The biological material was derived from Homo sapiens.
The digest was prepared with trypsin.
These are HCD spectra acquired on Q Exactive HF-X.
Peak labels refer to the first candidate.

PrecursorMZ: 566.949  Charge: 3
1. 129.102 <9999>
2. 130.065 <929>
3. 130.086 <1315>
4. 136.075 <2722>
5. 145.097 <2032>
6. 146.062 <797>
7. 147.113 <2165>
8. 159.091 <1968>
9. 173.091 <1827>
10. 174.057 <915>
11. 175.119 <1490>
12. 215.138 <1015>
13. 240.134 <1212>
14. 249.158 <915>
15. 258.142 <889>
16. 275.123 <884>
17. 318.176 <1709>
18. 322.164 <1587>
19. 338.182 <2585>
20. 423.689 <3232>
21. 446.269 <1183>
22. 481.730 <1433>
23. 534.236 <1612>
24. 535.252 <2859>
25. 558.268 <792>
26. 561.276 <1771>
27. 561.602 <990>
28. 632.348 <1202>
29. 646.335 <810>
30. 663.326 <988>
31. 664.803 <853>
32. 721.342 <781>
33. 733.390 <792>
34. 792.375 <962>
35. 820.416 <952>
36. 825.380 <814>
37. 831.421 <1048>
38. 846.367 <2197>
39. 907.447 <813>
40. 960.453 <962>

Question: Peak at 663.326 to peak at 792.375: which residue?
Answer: The gap is 129.049, which matches glutamate (E), residue mass 129.043.

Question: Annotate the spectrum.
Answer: 147.113 is y1+ +K, 318.176 is y3+ +GN, 446.269 is y4+ +K, 632.348 is y5+ +W, 733.390 is y6+ +T, 820.416 is y7+ +S, 907.447 is y8+ +S, 664.803 is y11++ +YEE, 721.342 is y12++ +I, 258.142 is b2+ +KE, 663.326 is b5+ +IYE, 792.375 is b6+ +E, 534.236 is b9++ +SST, 129.102 is y1-H2O+, 130.086 is y1-NH3+, 240.134 is b2-H2O+, 561.276 is precursor-NH3+++, 136.075 is imm(Y), 159.091 is imm(W)

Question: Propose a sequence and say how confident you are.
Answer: KEIYEESSTWKGNK (firm)

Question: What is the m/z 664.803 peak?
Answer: m/z 664.803 corresponds to y11++, i.e. the last 11 residues (YEESSTWKGNK), charge 2+.